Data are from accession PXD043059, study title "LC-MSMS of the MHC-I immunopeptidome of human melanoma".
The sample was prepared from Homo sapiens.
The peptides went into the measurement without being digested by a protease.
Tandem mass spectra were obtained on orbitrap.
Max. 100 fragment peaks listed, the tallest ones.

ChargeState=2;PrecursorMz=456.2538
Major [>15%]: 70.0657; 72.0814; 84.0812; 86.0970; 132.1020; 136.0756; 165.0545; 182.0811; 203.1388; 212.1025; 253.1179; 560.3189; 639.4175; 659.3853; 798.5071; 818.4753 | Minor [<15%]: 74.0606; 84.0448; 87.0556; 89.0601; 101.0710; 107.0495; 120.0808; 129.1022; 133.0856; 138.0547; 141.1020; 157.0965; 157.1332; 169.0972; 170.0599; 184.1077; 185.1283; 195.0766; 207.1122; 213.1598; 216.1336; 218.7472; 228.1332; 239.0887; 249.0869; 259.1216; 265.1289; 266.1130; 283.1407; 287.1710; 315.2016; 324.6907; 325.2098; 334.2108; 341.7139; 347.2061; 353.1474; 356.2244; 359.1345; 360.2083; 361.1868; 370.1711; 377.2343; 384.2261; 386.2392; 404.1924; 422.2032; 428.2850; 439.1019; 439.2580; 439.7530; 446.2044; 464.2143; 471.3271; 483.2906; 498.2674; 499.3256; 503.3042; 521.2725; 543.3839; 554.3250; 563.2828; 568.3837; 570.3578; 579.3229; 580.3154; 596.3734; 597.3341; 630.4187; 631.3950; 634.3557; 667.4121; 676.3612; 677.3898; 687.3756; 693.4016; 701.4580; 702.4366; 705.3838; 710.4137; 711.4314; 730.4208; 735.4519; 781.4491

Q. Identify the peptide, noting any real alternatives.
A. KAFGVGVAY [almost certain, 98%]

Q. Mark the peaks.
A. 182.0811 (y1), 136.0756 (imm. Y), 72.0814 (imm. V), 253.1179 (y2), 84.0812 (imm. K-NH3), 659.3853 (b7), 560.3189 (b6), 120.0808 (imm. F), 631.3950 (a7), 503.3042 (b5), 730.4208 (b8), 347.2061 (b3), 361.1868 (internal-FGVG), 228.1332 (internal-GVA)
Probable co-eluting peptide: NPASKVIAL (2+), giving 132.1020 (y1), 203.1388 (y2), 212.1025 (b2), 283.1407 (b3), 370.1711 (b4), 498.2674 (b5), 543.3839 (y5), 597.3341 (b6), 630.4187 (y6), 701.4580 (y7), 710.4137 (b7), 798.5071 (y8)